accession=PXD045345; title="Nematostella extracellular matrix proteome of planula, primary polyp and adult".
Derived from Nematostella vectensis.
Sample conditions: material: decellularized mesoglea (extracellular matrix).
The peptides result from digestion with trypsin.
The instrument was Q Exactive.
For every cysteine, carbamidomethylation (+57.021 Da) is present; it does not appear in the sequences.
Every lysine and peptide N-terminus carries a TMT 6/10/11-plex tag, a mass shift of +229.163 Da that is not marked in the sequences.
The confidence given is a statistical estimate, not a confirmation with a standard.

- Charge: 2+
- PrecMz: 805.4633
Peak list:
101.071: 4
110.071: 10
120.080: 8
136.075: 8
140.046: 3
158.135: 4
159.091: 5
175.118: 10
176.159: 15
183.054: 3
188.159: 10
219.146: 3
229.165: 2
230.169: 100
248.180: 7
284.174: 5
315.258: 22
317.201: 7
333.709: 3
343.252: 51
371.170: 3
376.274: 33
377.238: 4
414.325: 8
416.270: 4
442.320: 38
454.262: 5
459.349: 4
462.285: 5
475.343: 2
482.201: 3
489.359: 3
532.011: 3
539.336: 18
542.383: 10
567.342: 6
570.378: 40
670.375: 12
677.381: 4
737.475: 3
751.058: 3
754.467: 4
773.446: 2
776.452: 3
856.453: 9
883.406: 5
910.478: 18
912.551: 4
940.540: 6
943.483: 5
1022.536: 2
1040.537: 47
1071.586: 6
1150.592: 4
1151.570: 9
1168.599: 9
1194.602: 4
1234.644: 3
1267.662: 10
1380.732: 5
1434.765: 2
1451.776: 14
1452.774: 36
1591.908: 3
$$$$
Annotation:
y1	376.274
y2	539.336
y3	670.375
y4	856.453
y5	943.483
y6	1040.537
y7	1168.599
y8	1267.662
b1	343.252
b2	442.320
b3	570.378
b5	754.467
b6	940.540
b7	1071.586
b8	1234.644
y6-H2O	1022.536
y7-H2O	1150.592
y7-NH3	1151.570
a1	315.258
a2	414.325
a3	542.383
a6	912.551
int(PSW)	371.170
imm Q	101.071
imm Y	136.075
imm W	159.091
tag ion	230.169
Candidate: LVQPSWMYK
Confidence: very strong
Modifications: only the fixed ones | Monoisotopic mass: 1608.9104 Da | Precursor mass error: +1.0 ppm | Protein: Phospholipase A2 (NEMVEDRAFT_v1g199410, A7RMR9) | Residues: 329-337 | Taxon: Nematostella vectensis | Measured neutral mass: 1608.912 Da